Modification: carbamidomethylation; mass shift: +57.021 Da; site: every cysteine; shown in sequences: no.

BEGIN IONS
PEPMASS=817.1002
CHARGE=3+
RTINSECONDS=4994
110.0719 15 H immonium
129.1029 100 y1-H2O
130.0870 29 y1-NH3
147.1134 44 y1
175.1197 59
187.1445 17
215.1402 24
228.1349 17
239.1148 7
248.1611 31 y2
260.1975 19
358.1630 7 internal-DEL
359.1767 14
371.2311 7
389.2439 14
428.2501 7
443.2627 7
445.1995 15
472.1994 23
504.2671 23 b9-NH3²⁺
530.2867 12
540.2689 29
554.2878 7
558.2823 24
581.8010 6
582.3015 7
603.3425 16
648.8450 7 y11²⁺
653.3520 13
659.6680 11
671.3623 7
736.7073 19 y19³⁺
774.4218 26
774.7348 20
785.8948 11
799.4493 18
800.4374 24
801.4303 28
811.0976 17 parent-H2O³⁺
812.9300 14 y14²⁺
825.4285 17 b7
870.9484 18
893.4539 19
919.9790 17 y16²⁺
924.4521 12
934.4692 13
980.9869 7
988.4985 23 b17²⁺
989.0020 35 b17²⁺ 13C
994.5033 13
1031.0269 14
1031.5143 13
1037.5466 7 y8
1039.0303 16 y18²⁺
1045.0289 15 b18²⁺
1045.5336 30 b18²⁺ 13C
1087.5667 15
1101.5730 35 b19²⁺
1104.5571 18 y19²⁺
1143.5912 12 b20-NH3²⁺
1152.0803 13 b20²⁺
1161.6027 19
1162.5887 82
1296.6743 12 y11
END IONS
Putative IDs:
1) KLMTHVDKAEGTTYRDELLTK (confidence 0.99)
PTMs: none | Molecular formula: C106H177N29O35S | Theoretical neutral mass: 2448.2683 Da | Mass error: +4.3 ppm | Protein match: AP-3 complex subunit delta-1 (AP3D1, O14617) | Organism: Homo sapiens | Neutral mass: 2448.279 Da | Residues whose order the peaks leave open: K1-L2, T4-H5, V6-D7, K8-E10, G11-T13, Y14-E17

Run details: Origin (species): Homo sapiens. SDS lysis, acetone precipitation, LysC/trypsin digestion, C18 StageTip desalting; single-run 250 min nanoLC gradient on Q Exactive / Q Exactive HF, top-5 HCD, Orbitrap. Sample conditions: material: cell line; strain: IOSE397. For digestion, trypsin was used. Fragmented by HCD.